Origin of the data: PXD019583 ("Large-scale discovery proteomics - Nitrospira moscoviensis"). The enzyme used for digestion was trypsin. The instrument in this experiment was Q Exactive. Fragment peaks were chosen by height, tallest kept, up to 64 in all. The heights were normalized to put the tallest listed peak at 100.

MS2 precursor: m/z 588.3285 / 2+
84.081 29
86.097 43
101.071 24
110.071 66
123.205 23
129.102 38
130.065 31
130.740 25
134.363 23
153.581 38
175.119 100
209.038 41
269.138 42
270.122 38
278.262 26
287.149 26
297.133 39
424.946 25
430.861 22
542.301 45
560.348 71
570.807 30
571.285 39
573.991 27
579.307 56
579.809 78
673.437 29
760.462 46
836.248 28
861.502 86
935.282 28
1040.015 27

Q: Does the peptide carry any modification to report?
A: Modifications to report: none.

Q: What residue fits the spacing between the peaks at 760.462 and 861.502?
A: They sit 101.040 apart, and that matches threonine (T) (residue mass 101.048).

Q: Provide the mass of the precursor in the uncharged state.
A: The calculation (m/z − 1.00728) × 2 returns 1174.642 Da.

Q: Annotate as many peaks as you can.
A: 175.12 y1, 560.35 y5, 673.44 y6, 760.46 y7, 861.50 y8, 297.13 b2-H2O, 101.07 a1, 287.15 a2, 579.81 precursor-NH3++, 84.08 imm K-NH3, 86.10 imm L/I

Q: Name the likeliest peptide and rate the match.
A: QWTSLSAVKR [99%]

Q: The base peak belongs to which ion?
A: m/z 175.119 is assigned as y1, that is, the last residue (R), charge 1+.

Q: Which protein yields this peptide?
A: Putative Vitamin B12 import system, periplasmic binding protein BtuF (NITMOv2_1827, A0A0K2GCB6), residues 247 to 256.

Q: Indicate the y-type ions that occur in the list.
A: y1, y5, y6, y7 and y8.